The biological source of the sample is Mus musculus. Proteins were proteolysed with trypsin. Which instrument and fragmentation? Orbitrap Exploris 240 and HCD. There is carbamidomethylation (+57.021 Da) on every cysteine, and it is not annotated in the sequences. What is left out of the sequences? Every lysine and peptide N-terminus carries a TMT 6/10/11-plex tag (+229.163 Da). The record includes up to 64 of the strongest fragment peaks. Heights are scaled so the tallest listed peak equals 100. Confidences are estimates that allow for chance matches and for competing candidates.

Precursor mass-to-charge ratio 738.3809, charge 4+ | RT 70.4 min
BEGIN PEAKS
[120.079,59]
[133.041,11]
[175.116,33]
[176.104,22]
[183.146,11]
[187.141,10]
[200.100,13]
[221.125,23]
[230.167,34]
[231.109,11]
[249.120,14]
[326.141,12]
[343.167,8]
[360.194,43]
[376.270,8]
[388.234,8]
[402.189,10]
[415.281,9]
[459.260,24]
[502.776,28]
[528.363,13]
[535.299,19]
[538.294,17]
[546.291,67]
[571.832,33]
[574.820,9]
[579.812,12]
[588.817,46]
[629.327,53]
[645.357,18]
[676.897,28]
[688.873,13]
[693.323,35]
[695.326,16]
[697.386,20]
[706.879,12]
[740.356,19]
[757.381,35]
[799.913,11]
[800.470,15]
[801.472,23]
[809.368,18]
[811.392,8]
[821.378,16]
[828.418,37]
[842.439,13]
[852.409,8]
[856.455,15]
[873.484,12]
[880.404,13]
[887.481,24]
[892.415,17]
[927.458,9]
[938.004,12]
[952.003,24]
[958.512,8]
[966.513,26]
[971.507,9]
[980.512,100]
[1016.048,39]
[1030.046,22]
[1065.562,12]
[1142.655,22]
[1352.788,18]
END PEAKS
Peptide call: GTFCNACTTNELPLPSSIKPER (prob. 0.90)
Formula: C121[13C]8H210N32[15N]2O40S2
Monoisotopic mass: 2949.5094 Da
Precursor mass error: -5.0 ppm
Explained intensity: 23%
Backbone bonds with an ion: 8 of 21
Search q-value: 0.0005
Precursor neutral mass: 2949.494 Da
Annotation: 120.079: Imm-F | 230.167: intact tag | 175.116: y1 | 571.832: y8²⁺ | 676.897: y10²⁺ | 1142.655: y8 | 535.299: b3 | 1352.788: y10 | 809.368: b5 | 695.326: b4 | 880.404: b6 | 133.041: Imm-C(cam) | 388.234: b2 | 852.409: a6